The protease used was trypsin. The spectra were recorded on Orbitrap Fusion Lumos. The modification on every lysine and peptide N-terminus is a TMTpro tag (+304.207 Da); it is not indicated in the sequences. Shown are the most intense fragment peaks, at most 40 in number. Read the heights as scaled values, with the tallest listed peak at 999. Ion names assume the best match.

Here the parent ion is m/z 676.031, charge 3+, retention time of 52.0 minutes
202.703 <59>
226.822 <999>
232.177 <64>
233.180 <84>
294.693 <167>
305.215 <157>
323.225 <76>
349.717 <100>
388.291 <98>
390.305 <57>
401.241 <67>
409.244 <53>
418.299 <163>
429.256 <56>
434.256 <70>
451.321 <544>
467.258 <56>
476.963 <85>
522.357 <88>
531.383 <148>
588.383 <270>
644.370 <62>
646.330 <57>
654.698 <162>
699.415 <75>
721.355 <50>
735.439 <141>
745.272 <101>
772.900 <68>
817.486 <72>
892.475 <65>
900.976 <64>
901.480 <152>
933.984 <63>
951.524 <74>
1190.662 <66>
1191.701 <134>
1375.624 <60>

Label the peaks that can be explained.
451.321: y1
588.383: y2
294.693: y2^2
817.486: y4
409.244: y4^2
646.330: y8^2
418.299: b1
531.383: b2
735.439: b4
951.524: b6
699.415: y3-17
390.305: a1
654.698: prec-64^3
305.215: intact tag

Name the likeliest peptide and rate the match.
#1 LLGM(ox)SEEETQHK: almost certain

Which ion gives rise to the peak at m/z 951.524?
The peak at m/z 951.524 is the ion b6, which here means the first 6 residues (LLGMSE), charge 1+.

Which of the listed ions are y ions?
y1, y2, y4 and y8.